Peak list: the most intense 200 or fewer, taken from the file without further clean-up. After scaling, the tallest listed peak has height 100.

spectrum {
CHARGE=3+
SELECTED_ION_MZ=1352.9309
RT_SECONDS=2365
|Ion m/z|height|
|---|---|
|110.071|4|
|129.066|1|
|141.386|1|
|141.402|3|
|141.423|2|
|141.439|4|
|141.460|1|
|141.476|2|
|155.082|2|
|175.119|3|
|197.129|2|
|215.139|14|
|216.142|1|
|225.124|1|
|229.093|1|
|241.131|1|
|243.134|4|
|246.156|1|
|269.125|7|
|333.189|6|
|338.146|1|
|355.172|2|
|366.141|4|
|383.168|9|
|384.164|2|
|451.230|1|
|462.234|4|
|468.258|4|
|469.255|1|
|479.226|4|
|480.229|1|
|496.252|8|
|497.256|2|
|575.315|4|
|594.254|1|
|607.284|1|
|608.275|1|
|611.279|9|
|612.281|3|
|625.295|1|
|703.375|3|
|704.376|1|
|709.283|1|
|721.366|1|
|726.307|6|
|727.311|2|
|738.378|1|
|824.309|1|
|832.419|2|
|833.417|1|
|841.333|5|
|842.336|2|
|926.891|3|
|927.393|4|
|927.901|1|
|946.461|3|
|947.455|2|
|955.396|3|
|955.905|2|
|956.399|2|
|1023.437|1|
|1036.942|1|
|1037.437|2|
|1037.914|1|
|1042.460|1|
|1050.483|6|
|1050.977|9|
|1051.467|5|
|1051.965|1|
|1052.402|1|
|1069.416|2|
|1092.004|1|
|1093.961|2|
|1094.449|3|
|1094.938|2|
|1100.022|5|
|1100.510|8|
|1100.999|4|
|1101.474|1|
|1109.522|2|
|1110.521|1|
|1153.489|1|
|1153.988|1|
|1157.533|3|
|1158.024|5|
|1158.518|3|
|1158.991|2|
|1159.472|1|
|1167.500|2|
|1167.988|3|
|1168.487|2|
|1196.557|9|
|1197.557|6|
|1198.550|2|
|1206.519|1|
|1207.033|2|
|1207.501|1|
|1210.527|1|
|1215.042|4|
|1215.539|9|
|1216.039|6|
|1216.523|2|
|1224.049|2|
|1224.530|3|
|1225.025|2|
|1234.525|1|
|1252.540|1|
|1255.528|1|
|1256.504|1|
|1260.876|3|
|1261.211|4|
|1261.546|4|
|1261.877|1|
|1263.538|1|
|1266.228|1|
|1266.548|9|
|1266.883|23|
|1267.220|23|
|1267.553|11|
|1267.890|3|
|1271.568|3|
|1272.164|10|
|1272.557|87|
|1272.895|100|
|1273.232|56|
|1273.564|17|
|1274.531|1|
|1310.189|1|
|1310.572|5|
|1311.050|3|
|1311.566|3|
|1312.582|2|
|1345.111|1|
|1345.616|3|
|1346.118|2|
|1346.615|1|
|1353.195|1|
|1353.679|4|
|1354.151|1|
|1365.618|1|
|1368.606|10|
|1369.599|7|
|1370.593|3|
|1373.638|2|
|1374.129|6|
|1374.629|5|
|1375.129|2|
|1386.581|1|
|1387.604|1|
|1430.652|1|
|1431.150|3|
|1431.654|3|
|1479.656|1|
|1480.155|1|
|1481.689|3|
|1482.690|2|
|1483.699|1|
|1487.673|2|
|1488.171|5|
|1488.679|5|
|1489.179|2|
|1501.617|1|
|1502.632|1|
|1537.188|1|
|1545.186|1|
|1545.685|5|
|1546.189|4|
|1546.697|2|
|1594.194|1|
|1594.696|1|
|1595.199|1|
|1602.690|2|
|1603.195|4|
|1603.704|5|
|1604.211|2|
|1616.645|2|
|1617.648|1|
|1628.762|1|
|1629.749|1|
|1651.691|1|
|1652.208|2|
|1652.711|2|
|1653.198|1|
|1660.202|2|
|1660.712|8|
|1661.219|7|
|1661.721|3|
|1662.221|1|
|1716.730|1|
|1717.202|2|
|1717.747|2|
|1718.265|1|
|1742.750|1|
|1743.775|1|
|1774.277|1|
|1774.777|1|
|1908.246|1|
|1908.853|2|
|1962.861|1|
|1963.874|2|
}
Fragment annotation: 175.119 y1, 246.156 y2, 333.189 y3, 462.234 y4, 575.315 y5, 703.375 y6, 832.419 y7, 946.461 y8, 1109.522 y9, 1196.557 y10, 1368.606 y12, 1481.689 y13, 1628.762 y14, 1962.861 y17, 1050.483 y18²⁺, 1100.022 y19²⁺, 1157.533 y20²⁺, 1271.568 y22²⁺, 1373.638 y24²⁺, 1430.652 y25²⁺, 1487.673 y26²⁺, 1545.186 y27²⁺, 1602.690 y28²⁺, 1660.202 y29²⁺, 1716.730 y30²⁺, 243.134 b2, 625.295 b6, 738.378 b7, 1345.111 b24²⁺, 1594.194 y28-NH3²⁺, 1651.691 y29-NH3²⁺, 225.124 b2-H2O, 607.284 b6-H2O, 608.275 b6-NH3, 1206.519 b22-NH3²⁺, 215.139 a2, 269.125 int. PGN, 383.168 int. PGNN, 496.252 int. PGNNI, 611.279 int. PGNNID, 110.071 imm(H), 216.142 a2+i, 497.256 int. PGNNI+i, 612.281 int. PGNNID+i, 704.376 y6+i, 833.417 y7+i, 1050.977 y18²⁺+i, 1110.521 y9+i, 1197.557 y10+i, 1345.616 b24²⁺+i, 1346.118 b24²⁺+2i, 1346.615 b24²⁺+3i, 1369.599 y12+i, 1370.593 y12+2i, 1374.129 y24²⁺+i, 1374.629 y24²⁺+2i, 1375.129 y24²⁺+3i, 1431.150 y25²⁺+i, 1431.654 y25²⁺+2i, 1482.690 y13+i, 1483.699 y13+2i, 1488.171 y26²⁺+i, 1488.679 y26²⁺+2i, 1489.179 y26²⁺+3i, 1545.685 y27²⁺+i, 1546.189 y27²⁺+2i, 1546.697 y27²⁺+3i, 1594.696 y28-NH3²⁺+i, 1595.199 y28-NH3²⁺+2i, 1603.195 y28²⁺+i, 1603.704 y28²⁺+2i, 1604.211 y28²⁺+3i, 1660.712 y29²⁺+i, 1661.219 y29²⁺+2i, 1661.721 y29²⁺+3i, 1963.874 y17+i
Candidate sequences:
- EIPGNNIDDDNNGFIDDVHGYNFLGDSYNEQLESAR	confident
Modified residues: none
Theoretical neutral mass: 4055.7682 Da
Share of listed intensity explained: 31%
Bonds covered: 26 of 35
Taxon: Cellulophaga lytica
Neutral mass: 4055.771 Da
Residues the ladder does not order: E1-I2, P3-N6, G13-F14, I15-D16, G20-N22, G25-D26

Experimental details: The study covers Cellulophaga lytica and Pseudosulfitobacter pseudonitzschiae. Recorded for this sample: material: cells from agar colonies; medium: RMAR agar (1.2% agar). Digestion enzyme: trypsin. MS2 spectra: HCD, acquired on Orbitrap Exploris 480.